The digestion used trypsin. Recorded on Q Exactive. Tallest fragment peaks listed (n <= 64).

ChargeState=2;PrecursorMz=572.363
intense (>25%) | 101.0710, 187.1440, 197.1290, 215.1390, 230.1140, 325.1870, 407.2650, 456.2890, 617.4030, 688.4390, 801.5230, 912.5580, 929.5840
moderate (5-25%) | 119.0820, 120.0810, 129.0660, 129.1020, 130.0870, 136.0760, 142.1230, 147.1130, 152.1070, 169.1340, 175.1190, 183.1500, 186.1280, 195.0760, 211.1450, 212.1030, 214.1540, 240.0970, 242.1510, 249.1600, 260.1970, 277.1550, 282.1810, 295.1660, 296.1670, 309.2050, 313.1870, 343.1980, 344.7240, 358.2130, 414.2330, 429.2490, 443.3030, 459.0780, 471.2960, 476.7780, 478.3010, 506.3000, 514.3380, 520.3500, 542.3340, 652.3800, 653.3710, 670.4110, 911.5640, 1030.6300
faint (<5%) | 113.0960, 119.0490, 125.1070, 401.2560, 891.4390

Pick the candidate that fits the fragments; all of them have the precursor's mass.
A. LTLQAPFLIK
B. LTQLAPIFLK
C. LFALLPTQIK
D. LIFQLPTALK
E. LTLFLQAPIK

LTQLAPIFLK, labeled B. A count of matched b and y ions gives 11 for A, 13 for B, 3 for C, 3 for D and 5 for E.

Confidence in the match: 99%
Labelled peaks:
- immonium Q, 101.0710
- immonium F, 120.0810
- y1-H2O, 129.1020
- y1-NH3, 130.0870
- y1, 147.1130
- PI-CO internal, 183.1500
- a2, 187.1440
- b2-H2O, 197.1290
- PI internal, 211.1450
- TQ-H2O internal, 212.1030
- QL-CO internal, 214.1540
- b2, 215.1390
- TQ internal, 230.1140
- QL internal, 242.1510
- y2, 260.1970
- LAP internal, 282.1810
- y5++, 309.2050
- QLA internal, 313.1870
- b3-H2O, 325.1870
- b3, 343.1980
- y6++, 344.7240
- PIF internal, 358.2130
- y3, 407.2650
- TQLA internal, 414.2330
- APIF internal, 429.2490
- PIFL internal, 471.2960
- y4, 520.3500
- y5, 617.4030
- y6, 688.4390
- y7, 801.5230
- y8-NH3, 912.5580
- y8, 929.5840
- y9, 1030.6300